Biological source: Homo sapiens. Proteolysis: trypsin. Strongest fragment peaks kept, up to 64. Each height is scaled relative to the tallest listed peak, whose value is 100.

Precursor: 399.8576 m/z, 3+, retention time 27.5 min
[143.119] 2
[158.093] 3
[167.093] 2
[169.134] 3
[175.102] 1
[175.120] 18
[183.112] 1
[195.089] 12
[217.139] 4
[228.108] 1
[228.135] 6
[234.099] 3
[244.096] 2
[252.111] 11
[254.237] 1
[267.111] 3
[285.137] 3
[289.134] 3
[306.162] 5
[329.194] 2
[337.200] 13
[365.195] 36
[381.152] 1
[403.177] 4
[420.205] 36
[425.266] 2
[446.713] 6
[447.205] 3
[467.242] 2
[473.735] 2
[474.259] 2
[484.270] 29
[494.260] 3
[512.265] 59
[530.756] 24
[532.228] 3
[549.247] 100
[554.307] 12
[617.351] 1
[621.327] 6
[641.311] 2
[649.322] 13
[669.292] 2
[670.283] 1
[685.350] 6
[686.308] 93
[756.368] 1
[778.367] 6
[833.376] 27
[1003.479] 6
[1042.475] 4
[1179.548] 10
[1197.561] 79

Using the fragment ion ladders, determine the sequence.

The 3+ precursor ion, m/z 399.8576, has neutral mass 1196.551 Da.

y ladder, starting at 19.018 for water plus a proton, read from the C-terminus:
y1 175.120: +156.102 = R
y2 306.162: +131.042 = M
y3 420.205: +114.043 = N
y4 549.247: +129.042 = E
y5 686.308: +137.061 = H
y6 833.376: +147.068 = F
y8 1003.479: +170.103 = a gap that could be A + V, or G + L/I
Taking the last y ion from MH+ leaves 194.08 = a gap that could be G + H

b series, N-terminal end first, starting from the mass of a proton (1.007):
b2 195.089: +194.082 = a gap that could be G + H
b3 252.111: +57.022 = G
b4 365.195: +113.084 = L/I
b5 512.265: +147.070 = F
b6 649.322: +137.057 = H
b7 778.367: +129.045 = E
Subtract the last b ion from the whole peptide (MH+, less water): 401.18 = a stretch that the mass alone does not identify

That gives {194.082}GLFHENMR; these steps do not settle the rest. Any L could be I.

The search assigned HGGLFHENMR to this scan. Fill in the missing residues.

194.082: HG, 194.080 by calculation
Whole peptide: calculated 1196.551 Da, measured 1196.551.

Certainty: confident, 99%
Explained peaks: 175.120 = y1, 306.162 = y2, 420.205 = y3, 549.247 = y4, 686.308 = y5, 833.376 = y6, 473.735 = y7^2, 1003.479 = y8, 530.756 = y9^2, 195.089 = b2, 252.111 = b3, 365.195 = b4, 512.265 = b5, 649.322 = b6, 778.367 = b7, 446.713 = b8^2, 158.093 = y1-NH3, 289.134 = y2-NH3, 403.177 = y3-NH3, 234.099 = b3-H2O, 167.093 = a2, 337.200 = a4, 484.270 = a5, 621.327 = a6, 1197.561 = precursor, 228.135 = internal GGL, 244.096 = internal EN, 267.111 = internal HE, 285.137 = internal FH, 381.152 = internal HEN